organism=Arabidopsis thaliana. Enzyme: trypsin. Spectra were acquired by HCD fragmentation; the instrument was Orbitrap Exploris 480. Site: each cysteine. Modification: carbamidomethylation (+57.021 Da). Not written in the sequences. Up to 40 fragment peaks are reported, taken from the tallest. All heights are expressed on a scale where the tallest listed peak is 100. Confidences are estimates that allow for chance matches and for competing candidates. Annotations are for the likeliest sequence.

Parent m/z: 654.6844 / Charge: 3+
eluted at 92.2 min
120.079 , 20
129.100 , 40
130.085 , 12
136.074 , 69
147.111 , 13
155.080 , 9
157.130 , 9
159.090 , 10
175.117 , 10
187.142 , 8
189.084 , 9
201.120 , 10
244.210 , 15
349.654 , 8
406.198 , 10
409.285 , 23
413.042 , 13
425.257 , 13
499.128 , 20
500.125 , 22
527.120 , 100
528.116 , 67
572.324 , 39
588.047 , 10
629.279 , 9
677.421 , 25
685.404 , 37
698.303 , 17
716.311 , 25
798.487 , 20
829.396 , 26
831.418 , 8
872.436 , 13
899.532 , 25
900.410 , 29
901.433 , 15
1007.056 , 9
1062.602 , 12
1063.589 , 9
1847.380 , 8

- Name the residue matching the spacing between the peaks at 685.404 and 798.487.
  A difference of 113.083 is observed; it matches leucine or isoleucine (L/I), residue mass 113.084.

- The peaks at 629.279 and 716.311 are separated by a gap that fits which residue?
  The observed gap, 87.032, agrees with the residue mass of serine (S), 87.032.

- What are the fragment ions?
  120.079 imm. F, 136.074 imm. Y, 175.117 y1, 201.120 int SL, 349.654 b6-H2O 2+, 406.198 b7-H2O 2+, 425.257 y3, 572.324 y4, 629.279 b5, 685.404 y5, 698.303 b6-H2O, 716.311 b6, 798.487 y6, 829.396 b7, 899.532 y7, 1062.602 y8

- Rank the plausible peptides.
  RDDLESLAYTLIFLHR
ID confidence: very high, 99%

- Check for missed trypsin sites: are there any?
  1, namely after R1.

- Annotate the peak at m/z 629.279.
  At m/z 629.279: b5, corresponding to the first 5 residues (RDDLE), charge 1+.

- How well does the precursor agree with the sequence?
  theoretical_mz=654.6863; error=-2.9 ppm.